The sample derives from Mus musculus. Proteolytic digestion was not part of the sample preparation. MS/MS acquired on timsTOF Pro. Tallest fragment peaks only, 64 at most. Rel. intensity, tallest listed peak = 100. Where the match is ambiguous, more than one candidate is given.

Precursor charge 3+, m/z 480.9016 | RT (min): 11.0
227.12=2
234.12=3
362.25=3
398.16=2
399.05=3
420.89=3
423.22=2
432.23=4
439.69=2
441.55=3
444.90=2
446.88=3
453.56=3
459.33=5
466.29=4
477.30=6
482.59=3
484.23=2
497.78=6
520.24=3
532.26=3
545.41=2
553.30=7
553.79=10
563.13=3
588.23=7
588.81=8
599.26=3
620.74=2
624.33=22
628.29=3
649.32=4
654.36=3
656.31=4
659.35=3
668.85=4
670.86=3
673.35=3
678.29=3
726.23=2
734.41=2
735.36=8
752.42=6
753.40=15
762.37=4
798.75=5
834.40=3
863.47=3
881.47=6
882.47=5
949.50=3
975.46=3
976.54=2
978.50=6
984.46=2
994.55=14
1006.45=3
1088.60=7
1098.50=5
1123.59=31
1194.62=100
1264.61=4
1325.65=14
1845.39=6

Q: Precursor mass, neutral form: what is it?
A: The m/z less the proton mass (1.00728), all multiplied by 3, is 1439.683 Da.

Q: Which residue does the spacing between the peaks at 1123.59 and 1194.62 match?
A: A difference of 71.03 is observed; it matches alanine (A), residue mass 71.04.

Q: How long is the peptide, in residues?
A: Residue count: 12.

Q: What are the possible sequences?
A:
  DMAEIEKFDKSK, confident, 99%

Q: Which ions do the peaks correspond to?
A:
432.23  y7-H2O++
497.78  y8++
520.24  int EKFD
553.30  y9-H2O++
553.79  y9-NH3++
588.81  y10-H2O++
624.33  y5
734.41  y6-H2O
752.42  y6
863.47  y7-H2O
881.47  y7
976.54  y8-H2O
994.55  y8
1123.59  y9
1194.62  y10
1325.65  y11